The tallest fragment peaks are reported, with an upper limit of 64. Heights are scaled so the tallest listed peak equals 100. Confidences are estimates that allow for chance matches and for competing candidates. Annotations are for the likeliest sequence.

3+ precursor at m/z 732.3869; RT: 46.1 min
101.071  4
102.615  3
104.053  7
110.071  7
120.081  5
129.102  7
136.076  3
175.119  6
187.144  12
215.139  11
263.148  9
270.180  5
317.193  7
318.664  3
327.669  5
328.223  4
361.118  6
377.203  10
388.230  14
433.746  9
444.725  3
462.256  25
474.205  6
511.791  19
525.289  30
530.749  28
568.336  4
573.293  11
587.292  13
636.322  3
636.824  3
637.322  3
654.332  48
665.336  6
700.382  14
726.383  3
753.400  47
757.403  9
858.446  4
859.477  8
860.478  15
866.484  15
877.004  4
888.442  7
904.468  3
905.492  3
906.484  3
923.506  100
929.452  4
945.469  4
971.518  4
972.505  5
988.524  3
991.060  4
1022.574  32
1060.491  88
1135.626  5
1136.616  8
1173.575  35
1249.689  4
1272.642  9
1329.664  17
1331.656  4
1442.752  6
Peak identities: {"104.053": "immonium M", "110.071": "immonium H", "175.119": "y1", "263.148": "y5²⁺", "270.180": "int IVG", "317.193": "y3", "318.664": "y6-H2O²⁺", "327.669": "y6²⁺", "361.118": "int GMGD", "377.203": "y7²⁺", "388.230": "y4", "433.746": "y8²⁺", "444.725": "b8²⁺", "462.256": "y9²⁺", "511.791": "y10²⁺", "525.289": "y5", "530.749": "b10²⁺", "568.336": "y11²⁺", "587.292": "b5", "636.322": "y6-H2O", "636.824": "b12²⁺", "637.322": "b12²⁺ 13C", "654.332": "y6", "665.336": "b13²⁺", "700.382": "b6", "726.383": "precursor-H2O³⁺", "753.400": "y7", "757.403": "b7", "866.484": "y8", "888.442": "b8", "904.468": "b17²⁺", "905.492": "y9-H2O", "906.484": "y9-NH3", "923.506": "y9", "945.469": "b9", "988.524": "y19-NH3²⁺", "1022.574": "y10", "1060.491": "b10", "1173.575": "b11", "1272.642": "b12", "1329.664": "b13", "1442.752": "b14"}
Peptide matches: {"MADRILGMGDIVGLVEHAAAR": "confident"}
Mods: none
Bonds covered: 15 of 20
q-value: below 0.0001
Organism: Akkermansia muciniphila
Observed mass: 2194.139 Da

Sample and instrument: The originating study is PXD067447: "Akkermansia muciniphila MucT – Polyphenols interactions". Sample species: Akkermansia muciniphila ATCC BAA-835. Conditions of this sample: strain: MucT (ATCC BAA-835); material: cells; medium: basal medium; treatment: vehicle control; time: 21 h. Digestion was done with trypsin. MS/MS on Orbitrap Exploris 480, fragmentation by HCD.